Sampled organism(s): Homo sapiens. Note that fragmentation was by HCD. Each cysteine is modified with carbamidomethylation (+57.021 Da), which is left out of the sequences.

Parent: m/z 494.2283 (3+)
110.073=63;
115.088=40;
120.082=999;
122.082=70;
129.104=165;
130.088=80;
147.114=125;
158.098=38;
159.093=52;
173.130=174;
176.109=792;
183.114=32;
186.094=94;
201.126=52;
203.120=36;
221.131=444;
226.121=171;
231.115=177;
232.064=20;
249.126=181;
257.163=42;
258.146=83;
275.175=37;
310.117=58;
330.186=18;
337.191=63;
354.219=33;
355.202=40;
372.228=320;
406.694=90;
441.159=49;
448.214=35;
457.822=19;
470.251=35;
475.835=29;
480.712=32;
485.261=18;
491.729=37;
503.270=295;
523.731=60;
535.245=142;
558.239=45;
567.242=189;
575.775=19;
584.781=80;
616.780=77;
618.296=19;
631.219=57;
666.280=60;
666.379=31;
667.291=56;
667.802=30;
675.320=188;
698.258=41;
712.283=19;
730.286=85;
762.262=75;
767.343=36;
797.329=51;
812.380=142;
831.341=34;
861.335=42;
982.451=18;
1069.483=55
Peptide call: FTVSSM[Oxidation]HGDMPQK (0.99)
Modified residues: oxidation on M6 | Elemental formula: C62H97N17O21S2 | Calculated monoisotopic mass: 1479.6486 Da | Precursor mass error: +9.7 ppm | Bond coverage: 10 of 12 | Protein: Eukaryotic initiation factor 4A-III (EIF4A3, P38919) | Location: 302-314
Assigned peaks:
110.073=63 <imm H>;
115.088=40 <n/a>;
120.082=999 <imm F>;
122.082=70 <n/a>;
129.104=165 <y1-H2O>;
130.088=80 <y1-NH3>;
147.114=125 <y1>;
158.098=38 <n/a>;
159.093=52 <n/a>;
173.130=174 <internal-TV-CO>;
176.109=792 <n/a>;
183.114=32 <internal-TV-H2O>;
186.094=94 <n/a>;
201.126=52 <internal-TV>;
203.120=36 <n/a>;
221.131=444 <a2>;
226.121=171 <internal-PQ>;
231.115=177 <b2-H2O>;
232.064=20 <n/a>;
249.126=181 <b2>;
257.163=42 <y2-H2O>;
258.146=83 <y2-NH3>;
275.175=37 <y2>;
310.117=58 <internal-HGD>;
330.186=18 <b3-H2O>;
337.191=63 <n/a>;
354.219=33 <y3-H2O>;
355.202=40 <y3-NH3>;
372.228=320 <y3>;
406.694=90 <y7++>;
441.159=49 <internal-HGDM>;
448.214=35 <n/a>;
457.822=19 <n/a>;
470.251=35 <n/a>;
475.835=29 <n/a>;
480.712=32 <n/a>;
485.261=18 <y4-H2O>;
491.729=37 <y9-CH4SO++>;
503.270=295 <y4>;
523.731=60 <y9++>;
535.245=142 <y10-CH4SO++>;
558.239=45 <y10-H2O++>;
567.242=189 <y10++>;
575.775=19 <n/a>;
584.781=80 <y11-CH4SO++>;
616.780=77 <y11++>;
618.296=19 <y5>;
631.219=57 <n/a>;
666.280=60 <n/a>;
666.379=31 <n/a>;
667.291=56 <n/a>;
667.802=30 <n/a>;
675.320=188 <y6>;
698.258=41 <n/a>;
712.283=19 <n/a>;
730.286=85 <n/a>;
762.262=75 <n/a>;
767.343=36 <n/a>;
797.329=51 <n/a>;
812.380=142 <y7>;
831.341=34 <n/a>;
861.335=42 <n/a>;
982.451=18 <y9-CH4SO>;
1069.483=55 <y10-CH4SO>